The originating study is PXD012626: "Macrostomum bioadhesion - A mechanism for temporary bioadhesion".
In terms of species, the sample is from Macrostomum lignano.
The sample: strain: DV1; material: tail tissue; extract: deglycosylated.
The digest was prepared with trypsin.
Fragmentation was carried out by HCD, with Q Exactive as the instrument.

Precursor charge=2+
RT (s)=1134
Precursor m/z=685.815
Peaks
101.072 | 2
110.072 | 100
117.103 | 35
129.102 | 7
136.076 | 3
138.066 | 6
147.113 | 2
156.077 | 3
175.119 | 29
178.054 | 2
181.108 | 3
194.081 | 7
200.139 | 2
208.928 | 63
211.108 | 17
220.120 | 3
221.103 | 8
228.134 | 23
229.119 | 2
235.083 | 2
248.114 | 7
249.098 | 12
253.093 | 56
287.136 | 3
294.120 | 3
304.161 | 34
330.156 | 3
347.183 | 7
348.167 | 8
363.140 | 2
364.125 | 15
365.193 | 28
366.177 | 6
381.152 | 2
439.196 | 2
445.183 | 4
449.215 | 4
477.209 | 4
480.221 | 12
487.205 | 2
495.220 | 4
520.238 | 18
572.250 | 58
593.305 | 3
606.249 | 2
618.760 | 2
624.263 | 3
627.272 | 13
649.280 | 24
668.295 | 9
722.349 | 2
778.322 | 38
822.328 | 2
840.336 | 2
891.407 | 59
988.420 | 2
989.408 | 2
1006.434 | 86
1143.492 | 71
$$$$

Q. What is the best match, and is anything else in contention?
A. VQHDLEESEER - 99%

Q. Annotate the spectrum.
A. 101.072: Q immonium, 110.072: H immonium, 175.119: y1, 200.139: a2, 211.108: b2-NH3, 228.134: b2, 229.119: internal-DL, 253.093: internal-HD, 287.136: y2-NH3, 304.161: y2, 347.183: b3-H2O, 348.167: b3-NH3, 365.193: b3, 366.177: internal-HDL, 381.152: y6-NH3++, 480.221: b4, 487.205: internal-DLEE, 495.220: internal-HDLE, 520.238: y4, 572.250: y9++, 593.305: b5, 627.272: y10-H2O++, 649.280: y5, 722.349: b6, 778.322: y6, 891.407: y7, 988.420: y8-H2O, 989.408: y8-NH3, 1006.434: y8, 1143.492: y9

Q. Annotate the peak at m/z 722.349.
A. m/z: 722.349 | Ion: b6 | Description: the first 6 residues (VQHDLE), charge 1+